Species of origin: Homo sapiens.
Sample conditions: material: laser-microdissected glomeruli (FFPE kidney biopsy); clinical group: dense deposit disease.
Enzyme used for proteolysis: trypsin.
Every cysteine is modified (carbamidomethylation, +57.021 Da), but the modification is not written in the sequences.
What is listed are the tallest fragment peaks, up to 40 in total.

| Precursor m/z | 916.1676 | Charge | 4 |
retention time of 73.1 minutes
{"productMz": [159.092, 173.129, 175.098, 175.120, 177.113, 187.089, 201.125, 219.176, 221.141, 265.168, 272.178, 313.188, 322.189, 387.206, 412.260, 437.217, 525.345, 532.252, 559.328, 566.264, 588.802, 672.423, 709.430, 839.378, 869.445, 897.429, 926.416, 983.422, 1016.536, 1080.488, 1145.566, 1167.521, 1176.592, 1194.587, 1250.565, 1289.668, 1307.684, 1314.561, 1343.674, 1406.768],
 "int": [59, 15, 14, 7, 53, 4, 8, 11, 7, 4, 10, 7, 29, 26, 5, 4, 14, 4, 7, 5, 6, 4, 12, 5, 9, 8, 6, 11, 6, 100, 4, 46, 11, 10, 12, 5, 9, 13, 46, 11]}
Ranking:
#1 SLWIGYSFLMHTGAGDQGGGQALM[Oxidation]SPGSCLEDFR (0.85)
Theoretical neutral mass: 3660.6436 Da
Error: -0.6 ppm
Bonds covered: 12 of 33
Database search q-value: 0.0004
Source protein: Collagen alpha-4(IV) chain (COL4A4, P53420)
Residues: 1594-1627
Precursor neutral mass: 3660.641 Da
Stretches of unproven order: S1-L2, I4-L23, C29-L30
Peak annotations: y1 +R at 175.12, y2 +F at 322.19, y3 +D at 437.22, y4 +E at 566.26, y6 +CL at 839.38, y7 +S at 926.42, y8 +G at 983.42, y9 +P at 1080.49, y10 +S at 1167.52, y11 +M[Oxidation] at 1314.56, b2 +SL at 201.13, b3 +W at 387.21, a2 at 173.13, internal QAL at 313.19, immonium W at 159.09
Apparently also in the isolation window: LLEPHCFPLSLVPTEFCPSPPALK [z=3] - y5 at 525.35, y7 at 709.43, y9 at 1016.54, b11 at 1307.68, y12 at 1343.67, b12 at 1406.77